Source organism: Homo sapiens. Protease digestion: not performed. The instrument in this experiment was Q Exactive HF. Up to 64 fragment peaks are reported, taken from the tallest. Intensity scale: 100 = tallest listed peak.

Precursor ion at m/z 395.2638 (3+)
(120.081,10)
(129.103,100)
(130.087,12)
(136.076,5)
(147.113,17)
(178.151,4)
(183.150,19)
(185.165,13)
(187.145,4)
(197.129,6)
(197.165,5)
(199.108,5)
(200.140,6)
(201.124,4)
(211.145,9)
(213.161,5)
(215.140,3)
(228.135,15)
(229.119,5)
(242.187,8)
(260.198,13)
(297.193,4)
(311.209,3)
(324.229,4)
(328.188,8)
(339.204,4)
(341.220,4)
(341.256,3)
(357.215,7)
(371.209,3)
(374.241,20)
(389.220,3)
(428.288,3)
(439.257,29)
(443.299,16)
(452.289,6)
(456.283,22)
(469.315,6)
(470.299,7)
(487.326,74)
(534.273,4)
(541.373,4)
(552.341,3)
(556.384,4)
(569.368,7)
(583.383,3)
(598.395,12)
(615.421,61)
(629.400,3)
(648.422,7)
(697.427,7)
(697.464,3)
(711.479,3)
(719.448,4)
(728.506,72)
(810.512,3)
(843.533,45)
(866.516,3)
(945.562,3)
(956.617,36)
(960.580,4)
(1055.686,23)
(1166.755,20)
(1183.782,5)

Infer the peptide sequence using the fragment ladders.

The precursor at m/z 395.2638 with charge 3+ has a neutral mass of 1182.770 Da.

Start at 19.018 (water plus a proton) and follow the y series from the C-terminus:
y1 147.113: +128.095 = K
y2 260.198: +113.085 = L/I
y3 374.241: +114.043 = N
y4 487.326: +113.085 = L/I
y5 615.421: +128.095 = K
y6 728.506: +113.085 = L/I
y7 843.533: +115.027 = D
y8 956.617: +113.084 = L/I
y9 1055.686: +99.069 = V
Final y -> MH+: 128.09 = K

Start at 1.007 (a proton) and follow the b series from the N-terminus:
b 341.256: +340.249 = a gap, left open
b 456.283: +115.027 = D
b 569.368: +113.085 = L/I
b 697.464: +128.096 = K

The peptide that matches is KVLDLKINLK, with a calculated mass of 1182.770 Da. The mass differences alone cannot distinguish L from I.

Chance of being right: 0.99
What each peak is: {"129.10": "y1-H2O", "487.33": "y4", "728.51": "y6", "615.42": "y5", "843.53": "y7", "956.62": "y8", "439.26": "b4-NH3", "1055.69": "y9", "456.28": "b4", "374.24": "y3", "147.11": "y1", "228.14": "int IN", "260.20": "y2", "185.17": "int VL-CO", "130.09": "y1-NH3", "598.40": "y5-NH3", "211.15": "b2-NH3", "242.19": "y2-H2O", "328.19": "int VLD", "357.22": "y3-NH3", "569.37": "b5", "470.30": "y4-NH3", "200.14": "int IN-CO", "469.32": "y4-H2O", "1183.78": "prec", "229.12": "int LD", "213.16": "int VL", "341.22": "int INL", "324.23": "b3-NH3", "201.12": "int LD-CO", "541.37": "a5", "552.34": "b5-NH3", "428.29": "a4", "711.48": "y6-NH3", "341.26": "b3", "697.46": "b6"}